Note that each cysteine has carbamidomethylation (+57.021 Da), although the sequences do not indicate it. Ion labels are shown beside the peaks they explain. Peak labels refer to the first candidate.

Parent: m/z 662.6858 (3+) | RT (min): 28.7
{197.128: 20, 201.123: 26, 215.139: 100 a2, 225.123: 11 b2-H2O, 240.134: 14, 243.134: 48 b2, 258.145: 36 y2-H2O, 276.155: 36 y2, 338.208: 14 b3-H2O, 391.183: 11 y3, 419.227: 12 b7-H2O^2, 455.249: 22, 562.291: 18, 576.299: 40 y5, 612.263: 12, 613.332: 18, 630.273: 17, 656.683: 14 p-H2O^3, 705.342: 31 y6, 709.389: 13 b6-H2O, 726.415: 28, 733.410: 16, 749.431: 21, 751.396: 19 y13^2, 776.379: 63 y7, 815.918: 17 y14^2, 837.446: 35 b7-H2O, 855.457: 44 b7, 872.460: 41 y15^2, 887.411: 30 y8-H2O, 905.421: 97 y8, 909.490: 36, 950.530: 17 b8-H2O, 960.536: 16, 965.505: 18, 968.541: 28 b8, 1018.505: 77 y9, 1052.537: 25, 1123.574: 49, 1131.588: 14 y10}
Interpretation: EILEKNQIIEAEGKDEK (99%)
Modifications: none | Monoisotopic mass: 1985.0317 Da | Precursor error: +1.9 ppm | Share of listed intensity explained: 70% | Cleavages seen: 11 of 16 | Taxon: Chaetomium thermophilum | Precursor neutral mass: 1985.036 Da

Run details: The sample was obtained from Thermochaetoides thermophila. Experimental condition: material: purified mitochondrial complex I. Proteolysis: trypsin. Fragment spectra were generated by HCD and measured on Orbitrap Fusion Lumos.